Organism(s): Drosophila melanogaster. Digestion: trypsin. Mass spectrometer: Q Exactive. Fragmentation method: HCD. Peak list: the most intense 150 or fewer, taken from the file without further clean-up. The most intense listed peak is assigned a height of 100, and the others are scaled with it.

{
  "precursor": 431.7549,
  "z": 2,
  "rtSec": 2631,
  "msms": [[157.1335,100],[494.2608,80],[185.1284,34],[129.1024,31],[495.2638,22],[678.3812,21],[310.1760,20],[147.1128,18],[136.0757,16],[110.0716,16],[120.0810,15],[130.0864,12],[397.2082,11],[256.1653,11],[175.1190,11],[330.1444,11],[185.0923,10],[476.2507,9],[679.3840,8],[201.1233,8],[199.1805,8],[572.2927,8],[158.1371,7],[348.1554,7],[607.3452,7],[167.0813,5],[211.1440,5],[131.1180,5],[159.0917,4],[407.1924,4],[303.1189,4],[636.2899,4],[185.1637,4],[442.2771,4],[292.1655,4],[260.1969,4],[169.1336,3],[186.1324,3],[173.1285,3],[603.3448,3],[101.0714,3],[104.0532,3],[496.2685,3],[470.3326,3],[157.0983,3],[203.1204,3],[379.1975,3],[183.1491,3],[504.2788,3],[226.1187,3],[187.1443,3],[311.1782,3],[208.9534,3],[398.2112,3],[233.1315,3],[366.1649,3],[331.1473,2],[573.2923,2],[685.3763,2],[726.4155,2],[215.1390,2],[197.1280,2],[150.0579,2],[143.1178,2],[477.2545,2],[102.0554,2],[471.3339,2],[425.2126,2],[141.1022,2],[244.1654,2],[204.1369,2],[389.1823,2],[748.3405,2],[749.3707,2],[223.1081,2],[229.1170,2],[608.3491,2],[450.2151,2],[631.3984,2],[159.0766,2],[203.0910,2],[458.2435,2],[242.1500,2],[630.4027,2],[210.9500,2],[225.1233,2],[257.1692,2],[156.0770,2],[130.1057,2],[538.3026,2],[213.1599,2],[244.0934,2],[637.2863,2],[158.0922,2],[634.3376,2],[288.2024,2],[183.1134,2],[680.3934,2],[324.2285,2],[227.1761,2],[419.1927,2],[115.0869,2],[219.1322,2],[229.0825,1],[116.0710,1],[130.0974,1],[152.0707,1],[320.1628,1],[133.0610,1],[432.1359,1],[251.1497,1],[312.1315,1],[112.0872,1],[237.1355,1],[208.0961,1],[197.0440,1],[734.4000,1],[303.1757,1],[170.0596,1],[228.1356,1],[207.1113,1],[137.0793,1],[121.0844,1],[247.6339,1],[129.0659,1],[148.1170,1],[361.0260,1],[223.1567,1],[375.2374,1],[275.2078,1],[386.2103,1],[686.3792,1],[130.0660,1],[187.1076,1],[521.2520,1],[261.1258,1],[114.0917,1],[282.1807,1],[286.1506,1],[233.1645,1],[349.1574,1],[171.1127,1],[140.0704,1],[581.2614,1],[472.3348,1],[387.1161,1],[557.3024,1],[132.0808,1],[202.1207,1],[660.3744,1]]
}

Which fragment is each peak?
mz,ion
147.1128,y1 +K
310.1760,y2 +Y
397.2082,y3 +S
494.2608,y4 +P
247.6339,y4²⁺
607.3452,y5 +I
678.3812,y6 +A
185.1284,b2 +AI
256.1653,b3 +A
129.1024,y1-H2O
130.0864,y1-NH3
292.1655,y2-H2O
379.1975,y3-H2O
476.2507,y4-H2O
660.3744,y6-H2O
157.1335,a2
157.0983,PS-CO internal
167.0813,PS-H2O internal
183.1491,IP-CO internal
185.0923,PS internal
211.1440,IP internal
282.1807,AIP internal
330.1444,PSY-H2O internal
348.1554,PSY internal
136.0757,Y immonium
137.0793,Y immonium M+1
148.1170,y1 M+1
158.1371,a2 M+1
186.1324,b2 M+1
257.1692,b3 M+1
311.1782,y2 M+1
331.1473,PSY-H2O internal M+1
349.1574,PSY internal M+1
398.2112,y3 M+1
477.2545,y4-H2O M+1
495.2638,y4 M+1
496.2685,y4 M+2
608.3491,y5 M+1
679.3840,y6 M+1
680.3934,y6 M+2

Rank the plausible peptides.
{"AIAIPSYK": "almost certain, 99%"}

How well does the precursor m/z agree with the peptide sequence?
From the calculated m/z, 431.7553, an error of -0.9 ppm follows.

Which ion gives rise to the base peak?
Peak at m/z 157.1335, assigned a2: the first 2 residues (AI), charge 1+, minus CO.

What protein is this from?
Nucleolar protein 16 (CG11563, Q8MZ24), residues 62 to 69 (not unique: other genes encoding it, 1).

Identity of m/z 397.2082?
The identity of the m/z 397.2082 peak is y3: the last 3 residues (SYK), charge 1+.